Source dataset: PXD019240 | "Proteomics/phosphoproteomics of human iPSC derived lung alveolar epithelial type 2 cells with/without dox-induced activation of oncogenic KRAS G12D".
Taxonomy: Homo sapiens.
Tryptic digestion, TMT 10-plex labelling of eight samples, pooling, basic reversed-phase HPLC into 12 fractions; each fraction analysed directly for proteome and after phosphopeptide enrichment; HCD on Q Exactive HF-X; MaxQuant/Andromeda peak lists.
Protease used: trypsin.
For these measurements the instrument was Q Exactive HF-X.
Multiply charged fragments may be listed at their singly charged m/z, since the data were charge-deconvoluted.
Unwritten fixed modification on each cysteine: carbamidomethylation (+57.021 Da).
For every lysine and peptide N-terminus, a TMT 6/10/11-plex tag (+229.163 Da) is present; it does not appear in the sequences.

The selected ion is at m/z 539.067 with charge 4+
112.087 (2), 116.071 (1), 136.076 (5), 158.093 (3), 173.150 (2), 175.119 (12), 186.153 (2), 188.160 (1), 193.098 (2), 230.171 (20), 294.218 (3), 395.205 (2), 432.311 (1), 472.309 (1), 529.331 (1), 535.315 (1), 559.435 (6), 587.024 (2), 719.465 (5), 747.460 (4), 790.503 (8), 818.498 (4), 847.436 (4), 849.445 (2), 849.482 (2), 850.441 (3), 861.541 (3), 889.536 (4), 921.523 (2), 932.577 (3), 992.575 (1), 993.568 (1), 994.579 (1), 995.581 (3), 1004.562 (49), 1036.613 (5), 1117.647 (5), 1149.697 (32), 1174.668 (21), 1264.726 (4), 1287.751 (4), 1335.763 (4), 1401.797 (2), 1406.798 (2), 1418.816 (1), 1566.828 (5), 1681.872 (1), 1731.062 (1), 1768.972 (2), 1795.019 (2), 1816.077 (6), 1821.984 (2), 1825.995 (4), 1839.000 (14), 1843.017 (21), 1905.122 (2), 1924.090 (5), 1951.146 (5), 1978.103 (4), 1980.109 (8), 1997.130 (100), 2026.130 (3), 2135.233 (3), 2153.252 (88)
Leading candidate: KCAADLGLNKGYR (confidence 99%)
Formula: C86[13C]12H164N23[15N]3O25S
Monoisotopic mass: 2152.2395 Da
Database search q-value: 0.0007
Protein match: Adenosine 5'-monophosphoramidase HINT1 (HINT1, P49773)
Location: 83-95
Matched peaks: 112.087 = R-NH3 immonium, 136.076 = Y immonium, 158.093 = y1-NH3, 175.119 = y1, 230.171 = whole tag, 294.218 = b1++, 395.205 = y3, 529.331 = internal NKG, 559.435 = a1, 587.024 = b10+++, 719.465 = a2, 747.460 = b2, 790.503 = a3, 818.498 = b3, 849.482 = y5-NH3, 861.541 = a4, 889.536 = b4, 1004.562 = b5, 1036.613 = y7, 1117.647 = b6, 1149.697 = y8, 1174.668 = b7, 1264.726 = y9, 1287.751 = b8, 1335.763 = y10, 1401.797 = b9, 1406.798 = y11, 1566.828 = y12, 1816.077 = b11, 2153.252 = parent